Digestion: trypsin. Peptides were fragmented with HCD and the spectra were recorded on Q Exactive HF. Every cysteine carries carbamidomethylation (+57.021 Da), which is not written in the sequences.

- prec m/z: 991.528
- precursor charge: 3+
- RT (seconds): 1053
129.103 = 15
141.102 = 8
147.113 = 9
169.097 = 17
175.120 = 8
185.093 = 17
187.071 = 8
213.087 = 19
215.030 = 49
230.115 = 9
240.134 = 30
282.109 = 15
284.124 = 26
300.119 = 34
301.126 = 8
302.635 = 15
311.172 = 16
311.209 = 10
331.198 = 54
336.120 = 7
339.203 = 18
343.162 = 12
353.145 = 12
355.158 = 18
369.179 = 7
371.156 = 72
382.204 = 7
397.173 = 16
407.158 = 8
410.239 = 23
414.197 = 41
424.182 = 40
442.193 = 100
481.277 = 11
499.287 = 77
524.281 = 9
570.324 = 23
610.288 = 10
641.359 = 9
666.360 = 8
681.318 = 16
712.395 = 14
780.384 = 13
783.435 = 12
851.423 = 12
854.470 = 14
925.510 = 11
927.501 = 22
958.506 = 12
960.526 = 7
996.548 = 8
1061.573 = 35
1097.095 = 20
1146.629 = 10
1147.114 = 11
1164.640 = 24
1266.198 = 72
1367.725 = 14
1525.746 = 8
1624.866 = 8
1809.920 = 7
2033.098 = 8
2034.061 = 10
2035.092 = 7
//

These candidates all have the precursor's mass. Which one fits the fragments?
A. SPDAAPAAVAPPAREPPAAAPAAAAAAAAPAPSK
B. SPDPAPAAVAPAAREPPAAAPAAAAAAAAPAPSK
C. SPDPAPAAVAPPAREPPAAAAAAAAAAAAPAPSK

SPDAAPAAVAPPAREPPAAAPAAAAAAAAPAPSK (A).

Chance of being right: 99%
Labelled peaks: 147.11 y1+, 331.20 y3+, 499.29 y5+, 570.32 y6+, 641.36 y7+, 712.40 y8+, 783.44 y9+, 854.47 y10+, 925.51 y11+, 996.55 y12+, 1164.64 y14+, 1061.57 y24++, 1097.10 y25++, 1146.63 y26++, 1266.20 y29++, 185.09 b2+, 300.12 b3+, 371.16 b4+, 442.19 b5+, 610.29 b7+, 681.32 b8+, 780.38 b9+, 851.42 b10+, 129.10 y1-H2O+, 481.28 y5-H2O+, 282.11 b3-H2O+, 353.15 b4-H2O+, 424.18 b5-H2O+, 343.16 a4+, 414.20 a5+, 141.10 internal AP-CO, 169.10 internal AP, 187.07 internal DA, 213.09 internal PD, 240.13 internal AAP, 284.12 internal PDA, 311.17 internal AAPA, 339.20 internal PAAV, 355.16 internal PDAA, 410.24 internal PAAVA